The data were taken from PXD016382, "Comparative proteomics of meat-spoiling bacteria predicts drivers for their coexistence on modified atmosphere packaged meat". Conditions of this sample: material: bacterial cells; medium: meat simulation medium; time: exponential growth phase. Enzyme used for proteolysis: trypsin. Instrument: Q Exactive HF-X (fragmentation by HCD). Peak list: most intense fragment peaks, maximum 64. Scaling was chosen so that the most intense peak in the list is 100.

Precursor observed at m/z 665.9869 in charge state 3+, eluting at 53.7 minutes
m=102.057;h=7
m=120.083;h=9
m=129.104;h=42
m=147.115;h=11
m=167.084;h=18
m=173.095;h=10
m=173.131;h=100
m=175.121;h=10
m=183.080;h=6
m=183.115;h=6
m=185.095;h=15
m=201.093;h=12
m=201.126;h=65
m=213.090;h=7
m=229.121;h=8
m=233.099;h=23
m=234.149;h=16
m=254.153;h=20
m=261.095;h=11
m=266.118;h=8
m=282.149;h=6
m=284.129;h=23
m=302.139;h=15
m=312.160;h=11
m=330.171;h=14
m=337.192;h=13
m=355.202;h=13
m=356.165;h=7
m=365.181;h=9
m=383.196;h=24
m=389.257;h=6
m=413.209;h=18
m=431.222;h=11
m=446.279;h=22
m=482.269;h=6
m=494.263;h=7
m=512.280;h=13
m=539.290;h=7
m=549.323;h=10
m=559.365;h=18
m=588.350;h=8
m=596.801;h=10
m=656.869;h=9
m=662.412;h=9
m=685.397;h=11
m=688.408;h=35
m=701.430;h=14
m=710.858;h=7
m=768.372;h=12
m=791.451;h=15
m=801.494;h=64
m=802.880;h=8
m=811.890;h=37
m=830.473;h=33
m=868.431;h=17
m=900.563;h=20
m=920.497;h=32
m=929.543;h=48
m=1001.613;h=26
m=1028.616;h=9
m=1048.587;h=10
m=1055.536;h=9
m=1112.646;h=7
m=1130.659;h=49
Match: EMLSDVEHSMTQNFISK (firm)
PTMs: none; Monoisotopic mass: 1994.9078 Da; Intensity explained: 20%; Cleavages seen: 8 of 16; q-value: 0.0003
Assignments:
m/z 102.057: a(1)
m/z 120.083: immonium F
m/z 129.104: y(1)-18
m/z 147.115: y(1)
m/z 233.099: a(2)
m/z 234.149: y(2)
m/z 261.095: b(2)
m/z 356.165: b(3)-18
m/z 596.801: y(10)^2
m/z 710.858: y(12)^2
m/z 768.372: y(13)^2
m/z 802.880: y(14)-18^2
m/z 811.890: y(14)^2
m/z 868.431: y(15)^2
m/z 1055.536: y(9)
Probably mixed in: EATVVELNDLVK (2+), giving b(3) 302.139, y(6) 701.430, y(7) 830.473, y(8) 929.543, y(9) 1028.616